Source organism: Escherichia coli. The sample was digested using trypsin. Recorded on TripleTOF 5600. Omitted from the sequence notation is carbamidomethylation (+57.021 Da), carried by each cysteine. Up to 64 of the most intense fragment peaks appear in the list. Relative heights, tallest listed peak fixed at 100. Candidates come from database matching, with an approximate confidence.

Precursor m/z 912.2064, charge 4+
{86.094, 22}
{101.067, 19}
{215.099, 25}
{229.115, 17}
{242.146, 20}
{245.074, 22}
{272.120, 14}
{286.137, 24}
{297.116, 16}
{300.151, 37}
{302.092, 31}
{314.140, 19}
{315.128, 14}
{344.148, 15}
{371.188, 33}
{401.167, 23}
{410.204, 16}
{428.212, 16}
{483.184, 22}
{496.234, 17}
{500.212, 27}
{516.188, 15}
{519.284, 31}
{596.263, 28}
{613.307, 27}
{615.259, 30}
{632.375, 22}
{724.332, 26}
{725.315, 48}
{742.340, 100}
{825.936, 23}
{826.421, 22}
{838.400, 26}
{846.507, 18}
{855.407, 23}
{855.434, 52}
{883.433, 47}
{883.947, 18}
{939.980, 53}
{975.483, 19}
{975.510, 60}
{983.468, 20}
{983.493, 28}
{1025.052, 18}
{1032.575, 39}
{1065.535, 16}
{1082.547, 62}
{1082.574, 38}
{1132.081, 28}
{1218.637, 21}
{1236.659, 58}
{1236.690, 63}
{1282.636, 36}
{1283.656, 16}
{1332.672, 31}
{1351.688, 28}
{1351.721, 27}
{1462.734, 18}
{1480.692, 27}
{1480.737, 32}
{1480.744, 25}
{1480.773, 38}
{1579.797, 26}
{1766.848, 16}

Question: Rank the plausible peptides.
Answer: NAQGELEIQVGDEVDVALDAVEDGFGETLLSREK (confidence 0.99)

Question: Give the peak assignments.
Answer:
| m/z | ion |
|---|---|
| 86.094 | Imm-L/I |
| 297.116 | b3-NH3 |
| 314.140 | b3 |
| 315.128 | int QGE |
| 344.148 | int DEV |
| 401.167 | int VGDE |
| 428.212 | int QGEL |
| 483.184 | b5-NH3 |
| 500.212 | b5 |
| 519.284 | y4 |
| 596.263 | b6-NH3 |
| 632.375 | y5 |
| 724.332 | b7-H2O |
| 725.315 | b7-NH3 |
| 742.340 | b7 |
| 825.936 | y15 2+ |
| 838.400 | b8-NH3 |
| 846.507 | y7 |
| 855.407 | y24 3+ |
| 855.434 | b8 |
| 883.433 | y16 2+ |
| 939.980 | y17 2+ |
| 975.483 | y18 2+ |
| 983.468 | b9 |
| 1032.575 | y9 |
| 1065.535 | b10-NH3 |
| 1082.547 | b10 |
| 1132.081 | y21 2+ |
| 1218.637 | y11-H2O |
| 1236.659 | y11 |
| 1282.636 | y24 2+ |
| 1351.688 | y12 |
| 1462.734 | y13-H2O |
| 1480.737 | y13 |
| 1579.797 | y14 |

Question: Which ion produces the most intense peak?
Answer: m/z 742.340 is assigned as b7, that is, the first 7 residues (NAQGELE), charge 1+.

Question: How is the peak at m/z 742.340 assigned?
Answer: The annotation at m/z 742.340 is b7, which stands for the first 7 residues (NAQGELE), charge 1+.

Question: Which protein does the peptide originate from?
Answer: Small ribosomal subunit protein bS1 (rpsA, P0AG69), residues 55 to 88.

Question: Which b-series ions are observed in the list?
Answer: b3, b5, b7, b8, b9 and b10.